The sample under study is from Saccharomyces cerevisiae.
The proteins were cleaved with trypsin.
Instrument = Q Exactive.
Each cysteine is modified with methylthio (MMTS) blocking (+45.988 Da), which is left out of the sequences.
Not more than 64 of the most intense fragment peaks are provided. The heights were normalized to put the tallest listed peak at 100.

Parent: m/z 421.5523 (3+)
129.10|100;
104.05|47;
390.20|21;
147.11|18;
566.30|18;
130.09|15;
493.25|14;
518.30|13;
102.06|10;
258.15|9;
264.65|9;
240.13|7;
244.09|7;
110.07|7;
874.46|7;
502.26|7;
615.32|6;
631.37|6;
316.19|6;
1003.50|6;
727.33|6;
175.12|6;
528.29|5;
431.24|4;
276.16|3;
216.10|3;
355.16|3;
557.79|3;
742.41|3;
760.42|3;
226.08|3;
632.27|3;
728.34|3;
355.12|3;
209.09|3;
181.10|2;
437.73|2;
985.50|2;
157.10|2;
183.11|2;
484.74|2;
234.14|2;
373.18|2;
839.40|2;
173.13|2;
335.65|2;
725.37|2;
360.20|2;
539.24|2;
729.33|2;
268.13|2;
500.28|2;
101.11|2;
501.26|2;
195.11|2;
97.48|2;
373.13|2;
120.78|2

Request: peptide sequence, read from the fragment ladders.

Precursor (3+) at m/z 421.5523: neutral mass 1261.635 Da.

Stepping through the y ions from the C-terminus, beginning from water plus a proton (19.018):
y1 147.11: +128.09 = K
y2 276.16: +129.05 = E
y3 390.20: +114.04 = N
y4 518.30: +128.10 = K
y5 631.37: +113.07 = L/I
y6 760.42: +129.05 = E
y7 874.46: +114.04 = N
y8 1003.50: +129.04 = E
Subtract the last y ion from the whole peptide (MH+): 259.14 = a mass that would fit K + M

These steps get as far as <259.14>ENELKNEK, leaving the gaps open. I and L are not distinguished.

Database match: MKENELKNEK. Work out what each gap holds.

259.14 Da is MK, whose residues add up to 259.135.
Calculated mass 1261.634 Da; observed 1261.635 Da.

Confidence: 99%
Assigned peaks: immonium K = 101.11, immonium E = 102.06, immonium M = 104.05, y(1)-H2O = 129.10, y(1)-NH3 = 130.09, y(1) = 147.11, int(EN-CO) = 216.10, int(EN-H2O) = 226.08, int(EN) = 244.09, y(2)-H2O = 258.15, y(2) = 276.16, y(5)(2+) = 316.19, int(ENE-H2O) = 355.12, int(ENE) = 373.13, b(6)(2+) = 373.18, y(3) = 390.20, y(7)(2+) = 437.73, y(8)-H2O(2+) = 493.25, y(4)-H2O = 500.28, y(4)-NH3 = 501.26, y(8)(2+) = 502.26, y(4) = 518.30, y(9)-NH3(2+) = 557.79, y(9)(2+) = 566.30, y(5) = 631.37, b(5) = 632.27, b(6)-NH3 = 728.34, y(6)-H2O = 742.41, y(6) = 760.42, y(7) = 874.46, y(8)-H2O = 985.50, y(8) = 1003.50
Further peaks fit a co-eluting peptide: EPSPANAR [z=2] - y(1) = 175.12, y(3) = 360.20, y(4) = 431.24, y(5) = 528.29, y(6) = 615.32